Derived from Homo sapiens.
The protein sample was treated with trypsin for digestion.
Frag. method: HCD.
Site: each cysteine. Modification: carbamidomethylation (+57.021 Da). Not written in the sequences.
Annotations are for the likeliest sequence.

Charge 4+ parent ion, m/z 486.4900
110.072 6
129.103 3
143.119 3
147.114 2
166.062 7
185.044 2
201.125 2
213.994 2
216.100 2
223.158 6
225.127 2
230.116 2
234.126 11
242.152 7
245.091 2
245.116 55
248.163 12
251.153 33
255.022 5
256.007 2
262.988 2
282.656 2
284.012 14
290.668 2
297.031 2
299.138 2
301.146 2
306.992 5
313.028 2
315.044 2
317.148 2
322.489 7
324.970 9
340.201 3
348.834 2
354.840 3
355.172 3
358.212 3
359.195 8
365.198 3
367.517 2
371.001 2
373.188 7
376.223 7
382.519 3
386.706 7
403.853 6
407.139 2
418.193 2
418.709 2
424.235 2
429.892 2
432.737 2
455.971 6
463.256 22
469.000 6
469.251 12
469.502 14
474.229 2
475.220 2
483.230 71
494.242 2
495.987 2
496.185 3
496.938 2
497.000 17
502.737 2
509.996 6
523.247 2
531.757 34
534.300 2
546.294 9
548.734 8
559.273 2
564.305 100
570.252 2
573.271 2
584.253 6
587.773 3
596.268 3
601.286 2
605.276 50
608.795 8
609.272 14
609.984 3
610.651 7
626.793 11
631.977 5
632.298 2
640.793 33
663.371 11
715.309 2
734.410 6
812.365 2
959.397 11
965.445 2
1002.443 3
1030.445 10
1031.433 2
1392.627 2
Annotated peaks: {"Imm-H": 110.072, "y1-H2O": 129.103, "y1": 147.114, "int VT": 201.125, "int SQ": 216.100, "a2": 223.158, "int QT": 230.116, "y2": 248.163, "b2": 251.153, "y5++": 282.656, "int TSQ-H2O": 299.138, "int TSQ": 317.148, "b8+++": 322.489, "b9+++": 354.840, "b9+++ 13C": 355.172, "y3-H2O": 358.212, "y3-NH3": 359.195, "b3": 365.198, "y3": 376.223, "b10+++": 403.853, "b7++": 418.709, "y4": 463.256, "b8-H2O++": 474.229, "b8++": 483.230, "b4": 494.242, "int HNED": 496.185, "b14+++": 523.247, "b9++": 531.757, "y5-H2O": 546.294, "y5": 564.305, "b10-H2O++": 596.268, "b10++": 605.276, "b5": 609.272, "b11++": 640.793, "y6": 663.371, "y7": 734.410, "b8": 965.445}
Candidate peptides:
  LHNEDAREPM[Oxidation]AVTSQTK (99%)
Formula: C79H131N25O30S | Calculated monoisotopic mass: 1941.9214 Da | Intensity explained: 58% | Protein match: PWWP domain-containing DNA repair factor 3B (PWWP3B, Q5H9M0) | Residues: 517-533 | Species: Homo sapiens | Stretches of unproven order: L1-H2, A6-R7